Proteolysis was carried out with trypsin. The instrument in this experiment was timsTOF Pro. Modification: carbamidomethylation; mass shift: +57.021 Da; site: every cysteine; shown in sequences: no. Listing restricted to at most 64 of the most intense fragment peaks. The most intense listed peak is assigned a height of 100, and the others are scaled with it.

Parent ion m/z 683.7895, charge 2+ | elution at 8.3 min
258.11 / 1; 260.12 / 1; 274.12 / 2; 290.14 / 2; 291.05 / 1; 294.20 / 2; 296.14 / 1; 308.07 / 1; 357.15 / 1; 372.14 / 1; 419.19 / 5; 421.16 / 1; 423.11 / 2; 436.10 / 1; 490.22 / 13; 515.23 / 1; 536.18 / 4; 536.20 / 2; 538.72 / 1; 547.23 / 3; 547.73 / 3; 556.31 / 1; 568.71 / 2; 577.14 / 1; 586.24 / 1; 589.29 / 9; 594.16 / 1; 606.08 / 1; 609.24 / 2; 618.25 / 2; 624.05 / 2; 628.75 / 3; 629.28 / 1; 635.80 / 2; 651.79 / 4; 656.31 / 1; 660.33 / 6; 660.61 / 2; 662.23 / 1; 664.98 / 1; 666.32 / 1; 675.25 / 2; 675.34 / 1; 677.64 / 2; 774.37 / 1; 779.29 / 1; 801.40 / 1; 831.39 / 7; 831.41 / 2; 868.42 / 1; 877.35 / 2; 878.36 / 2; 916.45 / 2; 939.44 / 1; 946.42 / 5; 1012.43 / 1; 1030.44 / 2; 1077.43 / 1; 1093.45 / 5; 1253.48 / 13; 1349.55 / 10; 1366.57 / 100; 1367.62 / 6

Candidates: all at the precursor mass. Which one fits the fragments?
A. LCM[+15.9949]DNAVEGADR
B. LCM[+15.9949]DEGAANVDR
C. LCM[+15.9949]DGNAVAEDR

Candidate C, LCM[+15.9949]DGNAVAEDR. Matched b and y ion counts: 10 for A, 10 for B and 16 for C.

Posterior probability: 99%
Fragment matches: 290.14 y2 | 419.19 y3 | 490.22 y4 | 589.29 y5 | 660.33 y6 | 774.37 y7 | 831.39 y8 | 946.42 y9 | 1093.45 y10 | 547.23 y10^2+ | 1253.48 y11 | 274.12 b2 | 421.16 b3 | 536.18 b4 | 877.35 b8 | 1077.43 b10 | 538.72 y10-NH3^2+ | 618.25 y11-H2O^2+ | 651.79 p-CH4SO^2+ | 1366.57 p | 547.73 y10^2+ isotope